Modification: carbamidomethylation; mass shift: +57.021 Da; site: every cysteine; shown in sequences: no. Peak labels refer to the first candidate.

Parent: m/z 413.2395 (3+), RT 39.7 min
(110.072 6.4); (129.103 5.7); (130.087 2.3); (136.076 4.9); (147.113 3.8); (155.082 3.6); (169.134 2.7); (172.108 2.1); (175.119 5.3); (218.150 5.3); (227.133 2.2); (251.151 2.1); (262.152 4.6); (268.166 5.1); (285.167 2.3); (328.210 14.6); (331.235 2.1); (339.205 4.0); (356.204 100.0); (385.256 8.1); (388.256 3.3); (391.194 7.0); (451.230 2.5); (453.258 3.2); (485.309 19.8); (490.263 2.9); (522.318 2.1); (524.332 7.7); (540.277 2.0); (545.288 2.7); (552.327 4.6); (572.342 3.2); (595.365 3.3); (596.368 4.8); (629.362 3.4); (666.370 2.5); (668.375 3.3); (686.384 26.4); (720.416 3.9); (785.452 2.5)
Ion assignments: {"y1 +K": 147.113, "y2 +A": 218.150, "y3 +L": 331.235, "y4 +G": 388.256, "y5 +P": 485.309, "y6 +S": 572.342, "y7 +G": 629.362, "y8 +G": 686.384, "y9 +V": 785.452, "b3 +RAG": 285.167, "b4 +A": 356.204, "b5 +P": 453.258, "b5²⁺": 227.133, "b6 +V": 552.327, "b8 +GG": 666.370, "y1-H2O": 129.103, "y1-NH3": 130.087, "y8-H2O": 668.375, "a4": 328.210, "a6": 524.332, "int(PG)": 155.082, "int(APV)": 268.166, "int(PGLA)": 339.205}
Best match: RAGAPVGGSPGLAK
Assignment confidence: 99%
Chemical formula: C53H92N18O16
Theoretical neutral mass: 1236.6939 Da
Precursor error: +2.3 ppm
Protein match: Helicase SRCAP (SRCAP, Q6ZRS2)
Taxon: Homo sapiens
Order not shown by the fragments: R1-G3

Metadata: The biological material was derived from Homo sapiens. Recorded for this sample: strain: HEK293T; material: cells; method: Q Exactive, data-dependent MS/MS. The proteins were cleaved with trypsin. Fragmentation was done with HCD.